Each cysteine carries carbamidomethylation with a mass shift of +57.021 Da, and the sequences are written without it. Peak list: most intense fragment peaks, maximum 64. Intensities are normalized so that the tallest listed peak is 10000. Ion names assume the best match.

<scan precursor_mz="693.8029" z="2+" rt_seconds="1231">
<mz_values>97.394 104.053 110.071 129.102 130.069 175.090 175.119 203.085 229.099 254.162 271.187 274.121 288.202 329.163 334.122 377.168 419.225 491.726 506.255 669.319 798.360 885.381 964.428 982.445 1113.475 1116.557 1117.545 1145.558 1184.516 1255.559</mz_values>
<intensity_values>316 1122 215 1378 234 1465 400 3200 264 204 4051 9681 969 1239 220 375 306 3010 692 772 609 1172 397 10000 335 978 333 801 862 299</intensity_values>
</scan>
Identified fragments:
419.225	y5
506.255	y6 +S
669.319	y7 +Y
798.360	y8 +E
982.445	y10 +PS
491.726	y10^2
1113.475	y11 +M
1184.516	y12 +A
1255.559	y13 +A
203.085	b2 +MA
274.121	b3 +A
129.102	y1-H2O
964.428	y10-H2O
175.090	a2
229.099	internal MP
104.053	imm(M)
Peptide call: MAAMPSEYSGGGTK
Reliability: secure, 99%
Chemical formula: C57H91N15O21S2
Mass error: -3.1 ppm
Bond coverage: 8 of 13
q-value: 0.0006
Measured neutral mass: 1385.591 Da
Residues whose order the peaks leave open: P5-S6, G10-K14

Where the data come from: Conditions of this sample: material: salivary glands (mature females); extract: soluble protein, trypsin digest. Peptides were generated by digestion with trypsin. Instrument for these spectra: Q Exactive Plus.